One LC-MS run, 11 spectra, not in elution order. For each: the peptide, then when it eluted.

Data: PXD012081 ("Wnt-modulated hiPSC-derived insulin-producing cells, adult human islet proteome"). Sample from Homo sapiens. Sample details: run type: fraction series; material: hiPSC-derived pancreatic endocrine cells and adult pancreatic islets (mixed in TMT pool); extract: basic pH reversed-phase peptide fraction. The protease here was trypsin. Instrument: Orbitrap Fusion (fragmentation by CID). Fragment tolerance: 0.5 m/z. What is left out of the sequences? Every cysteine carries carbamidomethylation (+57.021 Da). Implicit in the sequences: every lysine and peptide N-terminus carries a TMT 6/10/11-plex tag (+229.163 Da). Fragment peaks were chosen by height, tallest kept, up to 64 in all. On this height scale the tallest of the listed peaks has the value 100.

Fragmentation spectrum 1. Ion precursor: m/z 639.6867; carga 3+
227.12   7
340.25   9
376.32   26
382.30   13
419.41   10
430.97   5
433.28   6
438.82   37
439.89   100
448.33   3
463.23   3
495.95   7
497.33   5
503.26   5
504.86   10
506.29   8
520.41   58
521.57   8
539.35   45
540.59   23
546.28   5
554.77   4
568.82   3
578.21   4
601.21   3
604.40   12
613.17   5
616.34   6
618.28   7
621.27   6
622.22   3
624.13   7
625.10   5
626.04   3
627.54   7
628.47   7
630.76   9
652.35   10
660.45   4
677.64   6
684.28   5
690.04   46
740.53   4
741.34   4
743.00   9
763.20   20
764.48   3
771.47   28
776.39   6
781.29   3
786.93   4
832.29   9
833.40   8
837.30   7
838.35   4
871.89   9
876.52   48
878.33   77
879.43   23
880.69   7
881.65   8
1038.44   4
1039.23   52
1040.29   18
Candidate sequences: {"SEVAM[+15.9949]LYPELYK": "99%"}
Ion assignments: y1 at 376.32, b5²⁺ or y4-H2O²⁺ at 382.30, b6²⁺ at 438.82, y5²⁺ at 439.89, b7²⁺ at 520.41, y2 at 539.35, b4 at 616.34, y3 at 652.35, b10²⁺ at 690.04, b5 at 763.20, b11²⁺ at 771.47, y4 at 781.29, b6 at 876.52, y5 at 878.33, y5 13C at 879.43, b7 at 1039.23, b7 13C at 1040.29
RT (min): 124.7

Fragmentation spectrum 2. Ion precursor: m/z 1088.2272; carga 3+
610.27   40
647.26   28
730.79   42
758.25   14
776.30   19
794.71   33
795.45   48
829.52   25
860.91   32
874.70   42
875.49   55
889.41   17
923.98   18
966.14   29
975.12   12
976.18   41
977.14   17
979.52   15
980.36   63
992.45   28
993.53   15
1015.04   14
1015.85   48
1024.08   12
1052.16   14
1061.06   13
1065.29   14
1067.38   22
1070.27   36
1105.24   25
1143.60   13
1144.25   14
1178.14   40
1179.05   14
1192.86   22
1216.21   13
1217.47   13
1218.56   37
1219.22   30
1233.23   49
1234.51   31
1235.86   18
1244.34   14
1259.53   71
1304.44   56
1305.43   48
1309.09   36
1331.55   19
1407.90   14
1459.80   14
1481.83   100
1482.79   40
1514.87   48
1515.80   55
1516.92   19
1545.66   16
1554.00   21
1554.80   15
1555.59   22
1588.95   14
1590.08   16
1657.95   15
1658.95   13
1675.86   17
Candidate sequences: {"APLRPEVPEIQECPIAQESLESQEQR": "99%"}
Ion assignments: b9²⁺ at 610.27, y5 at 647.26, b11²⁺ at 730.79, y6-H2O or y13²⁺ at 758.25, y6 at 776.30, b12²⁺ at 794.71, b13²⁺ at 874.70, y7 at 889.41, b14²⁺ at 923.98, y16²⁺ at 966.14, y8 at 976.18, y8 13C at 977.14, b15²⁺ at 980.36, b7 at 992.45, b7 13C at 993.53, b16²⁺ at 1015.85, y9 at 1105.24, b18²⁺ at 1144.25, b9 at 1218.56, y10 at 1233.23, b20²⁺ at 1244.34, y11 at 1304.44, y11 13C at 1305.43, b21²⁺ at 1309.09, b10 at 1331.55, b11 at 1459.80, y25²⁺ at 1481.83, b12 at 1588.95, b12 13C at 1590.08
RT (min): 125.8

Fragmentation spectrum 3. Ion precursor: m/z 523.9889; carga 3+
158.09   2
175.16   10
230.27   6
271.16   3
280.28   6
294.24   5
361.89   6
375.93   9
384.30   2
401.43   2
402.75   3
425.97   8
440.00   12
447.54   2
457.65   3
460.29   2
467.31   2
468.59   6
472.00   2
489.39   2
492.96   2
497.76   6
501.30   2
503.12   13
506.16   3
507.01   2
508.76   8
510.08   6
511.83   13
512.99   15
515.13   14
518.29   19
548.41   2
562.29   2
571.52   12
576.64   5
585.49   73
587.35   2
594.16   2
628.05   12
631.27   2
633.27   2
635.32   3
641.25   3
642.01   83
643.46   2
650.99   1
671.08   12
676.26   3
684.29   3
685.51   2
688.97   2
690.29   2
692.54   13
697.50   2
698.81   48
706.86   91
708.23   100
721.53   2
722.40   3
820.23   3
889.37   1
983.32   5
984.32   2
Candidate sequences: {"KYQGSFILR": "99%"}
Ion assignments: y1 at 175.16, y2-NH3 at 271.16, b1²⁺ at 294.24, b2²⁺ at 375.93, y3-NH3 at 384.30, y3 at 401.43, b3²⁺ at 440.00, b4²⁺ at 468.59, b5²⁺ at 511.83, precursor-H2O³⁺ at 518.29, y4 at 548.41, b6²⁺ at 585.49, b1 at 587.35, y5 at 635.32, b7²⁺ at 642.01, y6 at 692.54, b8²⁺ at 698.81, a2 at 722.40
RT (min): 52.5

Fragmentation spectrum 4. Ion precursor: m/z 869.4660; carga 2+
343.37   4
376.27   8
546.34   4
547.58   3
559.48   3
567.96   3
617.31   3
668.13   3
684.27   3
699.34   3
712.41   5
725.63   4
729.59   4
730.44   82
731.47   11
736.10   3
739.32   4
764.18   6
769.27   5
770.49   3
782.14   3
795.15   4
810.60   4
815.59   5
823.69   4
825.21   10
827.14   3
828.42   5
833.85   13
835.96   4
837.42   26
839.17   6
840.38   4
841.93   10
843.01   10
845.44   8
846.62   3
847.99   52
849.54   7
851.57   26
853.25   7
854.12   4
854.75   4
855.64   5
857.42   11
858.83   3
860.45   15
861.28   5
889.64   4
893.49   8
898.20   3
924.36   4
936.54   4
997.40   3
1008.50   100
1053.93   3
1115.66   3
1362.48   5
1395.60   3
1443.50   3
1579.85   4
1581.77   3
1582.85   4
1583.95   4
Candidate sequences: {"LCNFEDPSGLK": "99%"}
Ion assignments: b1 at 343.37, y1 at 376.27, y3 at 546.34, b3 at 617.31, y5-H2O at 712.41, y5 at 730.44, y5 13C at 731.47, b4 at 764.18, y6-NH3 at 828.42, y6 at 845.44, y6 13C at 846.62, precursor-H2O²⁺ at 860.45, b5 at 893.49, b6 at 1008.50, b10 at 1362.48, y10 at 1395.60
RT (min): 96.3

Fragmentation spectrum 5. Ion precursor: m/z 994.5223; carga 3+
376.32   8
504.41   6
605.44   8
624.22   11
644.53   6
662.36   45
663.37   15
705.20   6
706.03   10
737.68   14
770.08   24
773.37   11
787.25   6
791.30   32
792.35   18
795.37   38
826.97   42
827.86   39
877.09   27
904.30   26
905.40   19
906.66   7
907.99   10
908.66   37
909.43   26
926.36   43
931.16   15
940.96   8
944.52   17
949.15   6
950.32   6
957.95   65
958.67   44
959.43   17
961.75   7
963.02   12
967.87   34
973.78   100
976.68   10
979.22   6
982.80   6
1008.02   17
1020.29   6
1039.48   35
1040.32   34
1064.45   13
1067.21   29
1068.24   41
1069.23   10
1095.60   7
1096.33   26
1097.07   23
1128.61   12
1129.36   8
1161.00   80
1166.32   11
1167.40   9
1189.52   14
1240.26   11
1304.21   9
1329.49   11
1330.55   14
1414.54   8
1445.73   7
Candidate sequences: {"KM[+15.9949]QASPEYQDYVYLEGTQK": "99%"}
Ion assignments: y1 at 376.32, y2 at 504.41, y3 at 605.44, b7²⁺ at 624.22, y4 at 662.36, y4 13C at 663.37, b8²⁺ at 705.20, y5-H2O at 773.37, y11²⁺ at 787.25, y5 at 791.30, y5 13C at 792.35, b10²⁺ at 826.97, y6 at 904.30, y6 13C at 905.40, b11²⁺ at 908.66, b12²⁺ at 957.95, b5 at 1020.29, b13²⁺ at 1039.48, y7 at 1067.21, b14²⁺ at 1096.33, b15²⁺ at 1161.00, y8 at 1166.32, y8 13C at 1167.40, y9 at 1329.49
RT (min): 81.1

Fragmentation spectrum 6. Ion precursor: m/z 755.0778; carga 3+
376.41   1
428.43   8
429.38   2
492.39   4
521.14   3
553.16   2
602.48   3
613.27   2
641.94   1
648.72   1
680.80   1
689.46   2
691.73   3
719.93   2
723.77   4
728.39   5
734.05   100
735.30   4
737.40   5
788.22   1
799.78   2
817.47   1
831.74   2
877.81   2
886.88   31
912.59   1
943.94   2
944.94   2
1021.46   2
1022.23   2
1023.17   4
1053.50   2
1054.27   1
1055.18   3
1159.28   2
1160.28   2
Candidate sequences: {"M[+15.9949]DPSAKPSASQSPEK": "99%"}
Ion assignments: b2 at 492.39, y3 at 602.48, y4 at 689.46, b12²⁺ at 831.74, y13²⁺ at 886.88
RT (min): 22.8

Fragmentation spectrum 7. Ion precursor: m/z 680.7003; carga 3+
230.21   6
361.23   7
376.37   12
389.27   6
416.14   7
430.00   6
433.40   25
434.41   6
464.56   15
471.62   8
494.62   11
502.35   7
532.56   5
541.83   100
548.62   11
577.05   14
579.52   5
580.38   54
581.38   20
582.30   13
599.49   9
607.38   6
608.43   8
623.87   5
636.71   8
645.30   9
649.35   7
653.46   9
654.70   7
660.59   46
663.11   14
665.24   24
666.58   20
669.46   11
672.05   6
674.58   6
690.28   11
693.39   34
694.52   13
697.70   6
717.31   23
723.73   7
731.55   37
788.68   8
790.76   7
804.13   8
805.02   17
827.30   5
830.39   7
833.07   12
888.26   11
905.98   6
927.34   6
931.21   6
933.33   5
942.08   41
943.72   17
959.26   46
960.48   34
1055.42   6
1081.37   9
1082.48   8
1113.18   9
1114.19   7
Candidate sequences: {"WNCPTAPGPHLFGK": "99%"}
Ion assignments: y1 at 376.37, y2 at 433.40, y2 13C at 434.41, y6²⁺ at 464.56, a2 at 502.35, y9²⁺ at 577.05, y3 at 580.38, y3 13C at 581.38, b3 at 690.28, y4 at 693.39, y4 13C at 694.52, y13-H2O²⁺ or b12²⁺ at 804.13, y5 at 830.39, b13²⁺ at 833.07, b5 at 888.26, b6 at 959.26
RT (min): 104.6

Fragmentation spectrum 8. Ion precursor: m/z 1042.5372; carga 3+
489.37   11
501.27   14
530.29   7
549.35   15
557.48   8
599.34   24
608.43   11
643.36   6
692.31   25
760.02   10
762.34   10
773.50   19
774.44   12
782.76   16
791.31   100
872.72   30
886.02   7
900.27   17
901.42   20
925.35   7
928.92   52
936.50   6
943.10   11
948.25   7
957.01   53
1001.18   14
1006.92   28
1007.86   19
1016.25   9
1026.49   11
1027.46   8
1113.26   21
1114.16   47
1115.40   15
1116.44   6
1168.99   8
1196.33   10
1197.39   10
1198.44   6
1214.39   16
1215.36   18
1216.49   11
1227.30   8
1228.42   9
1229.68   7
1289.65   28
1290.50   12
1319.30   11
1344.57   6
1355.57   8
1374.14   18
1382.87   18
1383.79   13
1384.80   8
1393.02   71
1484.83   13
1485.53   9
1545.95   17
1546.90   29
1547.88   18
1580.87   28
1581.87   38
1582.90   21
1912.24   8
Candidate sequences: {"YHLM[+15.9949]PIITPAYPQQNSTYNVSVSTR": "99%"}
Ion assignments: b2 at 530.29, y5 at 549.35, b7²⁺ or y10²⁺ at 557.48, b3 at 643.36, b10²⁺ at 692.31, y7 at 762.34, b11²⁺ at 773.50, y14²⁺ at 791.31, y15²⁺ at 872.72, b13²⁺ at 886.02, y8 at 925.35, y18²⁺ or b15²⁺ at 1006.92, y9 at 1026.49, y9 13C at 1027.46, y10 or b7 at 1113.26, y21²⁺ at 1168.99, y11 at 1227.30, b20²⁺ or y23-H2O²⁺ at 1289.65, y12 at 1355.57, b11 at 1545.95, y14 at 1580.87
RT (min): 122.2

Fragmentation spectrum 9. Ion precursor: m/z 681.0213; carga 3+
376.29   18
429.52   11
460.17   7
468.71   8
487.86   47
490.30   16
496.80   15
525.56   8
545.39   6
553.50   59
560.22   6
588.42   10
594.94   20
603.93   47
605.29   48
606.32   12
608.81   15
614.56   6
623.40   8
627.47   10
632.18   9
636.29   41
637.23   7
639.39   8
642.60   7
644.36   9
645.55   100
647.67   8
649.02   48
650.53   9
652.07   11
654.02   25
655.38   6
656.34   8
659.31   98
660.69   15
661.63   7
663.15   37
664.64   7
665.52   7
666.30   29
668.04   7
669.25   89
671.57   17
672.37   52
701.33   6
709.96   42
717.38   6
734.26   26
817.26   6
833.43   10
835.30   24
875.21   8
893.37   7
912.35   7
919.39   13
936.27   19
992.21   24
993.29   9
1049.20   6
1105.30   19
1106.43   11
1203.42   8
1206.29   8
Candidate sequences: {"SNSNSSSVITTEDNK": "99%"}
Ion assignments: y1 at 376.29, y6²⁺ at 468.71, b8-H2O²⁺ at 487.86, y2 at 490.30, b8²⁺ at 496.80, b9²⁺ at 553.50, b10-H2O²⁺ at 594.94, b10²⁺ at 603.93, y3 at 605.29, y3 13C at 606.32, b4 at 632.18, b11-H2O²⁺ at 645.55, b11²⁺ at 654.02, b5-H2O at 701.33, b12-H2O²⁺ at 709.96, y4 at 734.26, y5-H2O at 817.26, b14²⁺ at 833.43, y5 at 835.30, b7-H2O at 875.21, b7 at 893.37, y6-NH3 at 919.39, y6 at 936.27, b8 at 992.21, b8 13C at 993.29, b9 at 1105.30, b9 13C at 1106.43
RT (min): 25.9

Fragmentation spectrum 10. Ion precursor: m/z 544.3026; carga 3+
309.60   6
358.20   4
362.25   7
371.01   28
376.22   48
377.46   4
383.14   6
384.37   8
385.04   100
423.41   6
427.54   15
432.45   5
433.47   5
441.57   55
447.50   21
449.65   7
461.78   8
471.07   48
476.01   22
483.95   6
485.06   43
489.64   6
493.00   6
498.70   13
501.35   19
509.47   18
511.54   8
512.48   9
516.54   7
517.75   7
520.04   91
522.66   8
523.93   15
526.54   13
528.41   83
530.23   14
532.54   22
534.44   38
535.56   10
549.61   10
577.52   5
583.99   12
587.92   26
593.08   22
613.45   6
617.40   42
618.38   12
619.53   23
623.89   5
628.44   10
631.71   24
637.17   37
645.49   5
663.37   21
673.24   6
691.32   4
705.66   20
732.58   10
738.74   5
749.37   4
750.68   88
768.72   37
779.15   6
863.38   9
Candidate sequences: {"QWSHISESAK": "99%"}
Ion assignments: b4²⁺ at 385.04, b5²⁺ at 441.57, y2 at 447.50, b6-H2O²⁺ at 476.01, b6²⁺ at 485.06, b2-H2O at 526.54, y3 at 534.44, y3 13C at 535.56, b7²⁺ at 549.61, b8-H2O²⁺ at 583.99, b8²⁺ at 593.08, b3-H2O at 613.45, b9-H2O²⁺ at 619.53, y4-H2O at 645.49, y4 at 663.37, y5 at 750.68, b4 at 768.72
RT (min): 31.7

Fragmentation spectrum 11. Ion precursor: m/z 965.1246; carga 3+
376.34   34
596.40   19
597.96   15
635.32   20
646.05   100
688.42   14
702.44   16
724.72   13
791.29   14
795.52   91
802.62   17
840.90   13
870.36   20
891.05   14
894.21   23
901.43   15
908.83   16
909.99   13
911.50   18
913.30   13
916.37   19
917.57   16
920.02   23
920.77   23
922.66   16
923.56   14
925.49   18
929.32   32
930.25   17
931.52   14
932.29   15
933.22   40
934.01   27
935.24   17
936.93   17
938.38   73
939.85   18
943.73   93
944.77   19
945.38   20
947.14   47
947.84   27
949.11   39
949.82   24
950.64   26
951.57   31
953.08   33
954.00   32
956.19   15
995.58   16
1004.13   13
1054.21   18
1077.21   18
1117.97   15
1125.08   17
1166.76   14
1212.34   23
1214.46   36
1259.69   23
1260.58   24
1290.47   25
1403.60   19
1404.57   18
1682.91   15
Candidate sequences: {"QCLCSAQNVIDYGTCVCCVK": "99%"}
Ion assignments: y1 at 376.34, y3 at 635.32, y9²⁺ at 688.42, b10²⁺ at 702.44, b4 at 791.29, y4 at 795.52, y11²⁺ at 802.62, b13²⁺ at 870.36, y5 at 894.21, y13²⁺ at 908.83, b14-H2O²⁺ at 911.50, b14²⁺ at 920.77, b6-NH3 at 932.29, b6 at 949.11, y6 at 1054.21, b7 at 1077.21, y8 at 1212.34, b19²⁺ or y19-H2O²⁺ at 1259.69, b9 at 1290.47, b10 at 1403.60, b10 13C at 1404.57
RT (min): 121.2